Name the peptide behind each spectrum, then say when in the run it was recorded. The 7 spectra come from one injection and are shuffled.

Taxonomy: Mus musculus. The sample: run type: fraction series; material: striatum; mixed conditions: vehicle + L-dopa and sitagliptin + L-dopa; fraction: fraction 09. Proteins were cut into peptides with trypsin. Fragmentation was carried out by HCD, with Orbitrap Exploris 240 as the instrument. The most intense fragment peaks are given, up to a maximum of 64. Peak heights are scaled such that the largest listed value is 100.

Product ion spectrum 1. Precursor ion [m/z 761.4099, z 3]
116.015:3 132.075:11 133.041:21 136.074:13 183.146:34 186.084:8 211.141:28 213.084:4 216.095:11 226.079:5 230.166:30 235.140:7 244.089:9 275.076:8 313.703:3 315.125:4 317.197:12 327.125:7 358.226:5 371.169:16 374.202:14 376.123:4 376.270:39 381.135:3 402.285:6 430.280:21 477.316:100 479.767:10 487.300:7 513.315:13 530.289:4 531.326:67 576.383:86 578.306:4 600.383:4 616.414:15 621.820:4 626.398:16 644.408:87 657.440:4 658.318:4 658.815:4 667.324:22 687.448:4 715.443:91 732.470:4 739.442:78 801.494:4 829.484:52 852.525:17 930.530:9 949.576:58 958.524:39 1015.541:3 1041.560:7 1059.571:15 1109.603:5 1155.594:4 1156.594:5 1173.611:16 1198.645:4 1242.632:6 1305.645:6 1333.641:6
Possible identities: {"(tmt)-SITIANQ(deam)TNC(cam)PLYVTK(tmt)": "98%"}
Identified fragments:
y1	376.270
y2	477.316
y3	576.383
y4	739.442
y5	852.525
y6	949.576
y7	1109.603
b1	317.197
b2	430.280
b3	531.326
b4	644.408
b5	715.443
b6	829.484
b7	958.524
b8	1059.571
b9	1173.611
b10	1333.641
b3-H2O	513.315
b4-H2O	626.398
b8-H2O	1041.560
b9-H2O	1155.594
b9-NH3	1156.594
a2	402.285
a4	616.414
a5	687.448
a6	801.494
a7	930.530
a10	1305.645
internal PL-CO	183.146
internal AN	186.084
internal PL	211.141
internal TN	216.095
internal NQ(deam)	244.089
internal NC(cam)	275.076
internal ANQ(deam)	315.125
internal C(cam)PL	371.169
internal PLY	374.202
internal TNC(cam)	376.123
C(cam) immonium	133.041
Y immonium	136.074
whole tag	230.166
RT (min): 75.1

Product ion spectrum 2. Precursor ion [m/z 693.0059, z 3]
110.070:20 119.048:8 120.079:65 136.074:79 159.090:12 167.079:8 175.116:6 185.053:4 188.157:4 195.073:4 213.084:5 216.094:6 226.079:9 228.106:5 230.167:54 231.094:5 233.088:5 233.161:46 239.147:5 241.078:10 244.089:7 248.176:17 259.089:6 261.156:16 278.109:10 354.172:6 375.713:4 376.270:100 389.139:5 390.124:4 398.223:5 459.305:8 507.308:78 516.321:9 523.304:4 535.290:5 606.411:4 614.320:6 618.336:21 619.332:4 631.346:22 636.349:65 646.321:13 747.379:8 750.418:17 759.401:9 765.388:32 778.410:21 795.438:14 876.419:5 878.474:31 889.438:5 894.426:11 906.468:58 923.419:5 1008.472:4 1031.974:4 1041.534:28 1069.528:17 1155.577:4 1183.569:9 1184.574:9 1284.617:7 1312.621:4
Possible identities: {"FIVRDFQYNEEEMK(tmt)": "99%"}
Identified fragments:
y1	376.270
y2	507.308
y3	636.349
y4	765.388
y5	894.426
y6	1008.472
b2	261.156
b4	516.321
b5	631.346
b6	778.410
b7	906.468
b8	1069.528
b9	1183.569
b10	1312.621
y3-H2O	618.336
y4-H2O	747.379
y5-H2O	876.419
b5-NH3	614.320
b7-NH3	889.438
a2	233.161
a6	750.418
a7	878.474
a8	1041.534
a9	1155.577
a10	1284.617
internal NE-CO	216.094
internal NE-H2O	226.079
internal EE-CO	231.094
internal EE-H2O	241.078
internal NE	244.089
internal EE	259.089
internal YN	278.109
internal EEM	390.124
F immonium	120.079
Y immonium	136.074
whole tag	230.167
b9 13C	1184.574
RT (min): 58.1

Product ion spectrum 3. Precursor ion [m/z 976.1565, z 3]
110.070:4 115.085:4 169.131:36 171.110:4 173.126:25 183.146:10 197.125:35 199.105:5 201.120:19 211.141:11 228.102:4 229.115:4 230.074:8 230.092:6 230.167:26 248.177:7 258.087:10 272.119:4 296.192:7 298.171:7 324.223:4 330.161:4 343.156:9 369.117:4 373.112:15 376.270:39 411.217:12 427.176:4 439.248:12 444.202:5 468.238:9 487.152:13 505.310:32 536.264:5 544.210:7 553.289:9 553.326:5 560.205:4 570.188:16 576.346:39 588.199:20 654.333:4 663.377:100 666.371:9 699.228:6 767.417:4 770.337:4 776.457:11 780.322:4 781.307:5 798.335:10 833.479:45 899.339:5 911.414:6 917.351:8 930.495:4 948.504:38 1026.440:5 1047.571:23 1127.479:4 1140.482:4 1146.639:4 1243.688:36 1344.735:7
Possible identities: {"SLEPC(cam)DNTPIIDNITPVVDGISAEK(tmt)": "99%"}
Identified fragments:
y1	376.270
y2	505.310
y3	576.346
y4	663.377
y5	776.457
y6	833.479
y7	948.504
y8	1047.571
y9	1146.639
y10	1243.688
y11	1344.735
b2	201.120
b3	330.161
b8	917.351
b10	1127.479
y7-H2O	930.495
b8-H2O	899.339
a2	173.126
internal PV-CO	169.131
internal GI	171.110
internal PI-CO	183.146
internal PV	197.125
internal TP	199.105
internal PI	211.141
internal ID	229.115
internal DN	230.074
internal PC(cam)-CO	230.092
internal PC(cam)	258.087
internal VDG	272.119
internal PVV	296.192
internal TPV	298.171
internal PII	324.223
internal IDN	343.156
internal PC(cam)D	373.112
internal PVVD	411.217
internal PIID	439.248
internal DNIT	444.202
internal PVVDG	468.238
internal PC(cam)DN	487.152
internal PIIDN	553.289
internal PC(cam)DNT	588.199
internal PIIDNI	666.371
whole tag	230.167
RT (min): 102.8

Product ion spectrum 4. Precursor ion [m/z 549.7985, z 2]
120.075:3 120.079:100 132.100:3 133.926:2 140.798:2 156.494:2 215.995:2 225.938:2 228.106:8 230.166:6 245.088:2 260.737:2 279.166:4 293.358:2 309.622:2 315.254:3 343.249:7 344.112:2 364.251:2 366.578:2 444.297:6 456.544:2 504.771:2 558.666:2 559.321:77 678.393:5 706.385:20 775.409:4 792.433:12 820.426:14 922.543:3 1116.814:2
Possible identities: {"(tmt)-LTDFNFL": "99%"}
Identified fragments:
y1	132.100
y2	279.166
b1	343.249
b2	444.297
b3	559.321
b4	706.385
b5	820.426
a1	315.254
a4	678.393
a5	792.433
F immonium	120.079
whole tag	230.166
RT (min): 116.2

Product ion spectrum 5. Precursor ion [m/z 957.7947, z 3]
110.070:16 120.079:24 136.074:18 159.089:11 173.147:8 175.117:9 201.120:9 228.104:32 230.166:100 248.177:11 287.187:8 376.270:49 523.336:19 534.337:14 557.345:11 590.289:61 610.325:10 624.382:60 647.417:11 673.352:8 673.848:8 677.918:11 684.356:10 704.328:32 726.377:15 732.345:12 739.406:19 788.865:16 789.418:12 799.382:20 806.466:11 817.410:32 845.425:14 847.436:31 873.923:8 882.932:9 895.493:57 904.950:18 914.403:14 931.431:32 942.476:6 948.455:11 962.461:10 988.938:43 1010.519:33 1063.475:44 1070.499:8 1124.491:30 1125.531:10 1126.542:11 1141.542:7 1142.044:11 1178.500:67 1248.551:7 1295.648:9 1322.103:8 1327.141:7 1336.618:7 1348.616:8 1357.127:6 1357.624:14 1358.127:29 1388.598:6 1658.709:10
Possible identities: {"(tmt)-GSTDNLMDDIERAVDDGVN(deam)TFK(tmt)": "99%"}
Identified fragments:
y1	376.270
y2	523.336
y3	624.382
y4	739.406
y6	895.493
y7	1010.519
y10	1295.648
y11^2	726.377
y13^2	847.436
y14^2	904.950
y15^2	962.461
y18^2	1141.542
b1	287.187
b4	590.289
b5	704.328
b6	817.410
b7	948.455
b8	1063.475
b9	1178.500
b12^2	788.865
b14^2	873.923
b15^2	931.431
b16^2	988.938
b19^2	1124.491
b21^2	1248.551
a6	789.418
F immonium	120.079
whole tag	230.166
y18^2 13C	1142.044
RT (min): 114.6

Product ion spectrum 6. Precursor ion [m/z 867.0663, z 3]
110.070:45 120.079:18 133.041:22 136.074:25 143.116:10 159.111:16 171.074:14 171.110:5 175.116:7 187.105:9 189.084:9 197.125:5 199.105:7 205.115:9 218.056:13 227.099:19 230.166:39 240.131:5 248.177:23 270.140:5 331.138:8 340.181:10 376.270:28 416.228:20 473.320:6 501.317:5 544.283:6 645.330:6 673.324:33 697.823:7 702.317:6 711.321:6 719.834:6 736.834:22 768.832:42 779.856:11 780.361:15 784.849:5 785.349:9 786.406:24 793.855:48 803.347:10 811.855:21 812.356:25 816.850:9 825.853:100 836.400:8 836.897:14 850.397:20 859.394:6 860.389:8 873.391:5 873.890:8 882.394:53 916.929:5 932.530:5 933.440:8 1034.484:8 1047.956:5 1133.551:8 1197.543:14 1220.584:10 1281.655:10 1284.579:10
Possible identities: {"(tmt)-ADQELM(ox)TYSHDNIIC(cam)GITSVS": "99%"}
Identified fragments:
y2	205.115
y8	836.400
b2	416.228
b3	544.283
b4	673.324
b5	786.406
b6	933.440
b7	1034.484
b8	1197.543
b9	1284.579
b10^2	711.321
b11^2	768.832
b12^2	825.853
b13^2	882.394
y2-H2O	187.105
b8-CH4SO	1133.551
b9-CH4SO	1220.584
b10-H2O^2	702.317
b12-H2O^2	816.850
b13-H2O^2	873.391
a4	645.330
internal GI-CO	143.116
internal TS-H2O	171.074
internal GI	171.110
internal TS	189.084
internal C(cam)G	218.056
internal IC(cam)G	331.138
H immonium	110.070
C(cam) immonium	133.041
Y immonium	136.074
whole tag	230.166
b13-H2O^2 13C	873.890
RT (min): 85.1

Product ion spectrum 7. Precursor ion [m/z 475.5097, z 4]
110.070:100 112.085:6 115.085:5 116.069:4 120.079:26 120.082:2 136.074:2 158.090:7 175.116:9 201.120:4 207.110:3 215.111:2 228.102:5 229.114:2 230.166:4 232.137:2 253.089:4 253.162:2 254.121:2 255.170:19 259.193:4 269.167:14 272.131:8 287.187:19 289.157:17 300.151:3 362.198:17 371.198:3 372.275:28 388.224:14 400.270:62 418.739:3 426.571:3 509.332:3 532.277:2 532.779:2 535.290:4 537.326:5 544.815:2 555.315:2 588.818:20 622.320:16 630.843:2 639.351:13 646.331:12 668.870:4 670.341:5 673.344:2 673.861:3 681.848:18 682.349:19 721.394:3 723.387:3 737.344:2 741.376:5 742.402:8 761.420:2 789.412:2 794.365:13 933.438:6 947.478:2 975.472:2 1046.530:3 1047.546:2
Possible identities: {"(tmt)-GLHADLLRGDSFVGGR": "99%"}
Identified fragments:
y1	175.116
y2	232.137
y3	289.157
y4	388.224
y5	535.290
y6	622.320
y7	737.344
y8	794.365
y10^2	532.277
y11^2	588.818
y12^2	646.331
y13^2	681.848
b1	287.187
b2	400.270
b3	537.326
b3^2	269.167
b5	723.387
b5^2	362.198
b6^2	418.739
b10^2	639.351
b10^3	426.571
y1-NH3	158.090
y2-NH3	215.111
y3-NH3	272.131
y4-NH3	371.198
y9-NH3	933.438
y10-NH3	1046.530
y14-H2O^2	741.376
b8-NH3^2	544.815
b10-NH3^2	630.843
b11-H2O^2	673.861
a1	259.193
a2	372.275
a3	509.332
internal DL-CO	201.120
internal DL	229.114
internal ADL	300.151
H immonium	110.070
R-NH3 immonium	112.085
F immonium	120.079
whole tag	230.166
y10^2 13C	532.779
y13^2 13C	682.349
RT (min): 53.1